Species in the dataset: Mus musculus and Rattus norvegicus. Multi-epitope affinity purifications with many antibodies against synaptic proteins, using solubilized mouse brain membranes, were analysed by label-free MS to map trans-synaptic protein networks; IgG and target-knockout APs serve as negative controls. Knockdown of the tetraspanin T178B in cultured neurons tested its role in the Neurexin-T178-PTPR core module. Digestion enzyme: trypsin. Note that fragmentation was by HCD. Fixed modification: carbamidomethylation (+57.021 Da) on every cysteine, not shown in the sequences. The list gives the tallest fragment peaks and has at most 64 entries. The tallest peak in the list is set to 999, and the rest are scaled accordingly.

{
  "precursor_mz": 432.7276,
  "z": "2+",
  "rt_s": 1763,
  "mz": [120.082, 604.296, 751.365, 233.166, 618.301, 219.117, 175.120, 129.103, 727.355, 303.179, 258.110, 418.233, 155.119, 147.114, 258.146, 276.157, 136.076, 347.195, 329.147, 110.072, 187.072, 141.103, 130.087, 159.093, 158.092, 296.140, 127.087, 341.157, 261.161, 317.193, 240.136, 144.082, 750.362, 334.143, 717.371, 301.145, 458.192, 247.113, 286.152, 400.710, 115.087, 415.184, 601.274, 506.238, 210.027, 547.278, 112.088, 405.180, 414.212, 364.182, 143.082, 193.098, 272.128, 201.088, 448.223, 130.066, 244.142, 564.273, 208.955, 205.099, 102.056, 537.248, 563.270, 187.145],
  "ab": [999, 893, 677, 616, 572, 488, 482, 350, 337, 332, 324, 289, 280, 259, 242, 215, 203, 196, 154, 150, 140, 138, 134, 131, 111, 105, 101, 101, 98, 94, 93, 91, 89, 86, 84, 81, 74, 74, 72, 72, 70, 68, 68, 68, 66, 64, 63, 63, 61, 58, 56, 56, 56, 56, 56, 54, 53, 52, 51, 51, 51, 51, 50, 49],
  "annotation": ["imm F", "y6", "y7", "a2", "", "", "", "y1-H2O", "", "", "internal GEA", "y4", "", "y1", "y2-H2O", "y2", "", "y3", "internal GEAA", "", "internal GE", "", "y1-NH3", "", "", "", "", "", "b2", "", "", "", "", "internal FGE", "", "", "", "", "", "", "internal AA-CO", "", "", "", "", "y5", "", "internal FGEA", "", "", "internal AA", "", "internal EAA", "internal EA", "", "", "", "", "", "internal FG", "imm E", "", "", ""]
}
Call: IFGEAAEK
Certainty: 99%
Theoretical neutral mass: 863.4389 Da; Precursor error: +2.0 ppm; Matched intensity: 54%; Backbone bonds with an ion: 7 of 7; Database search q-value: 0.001; Measured neutral mass: 863.441 Da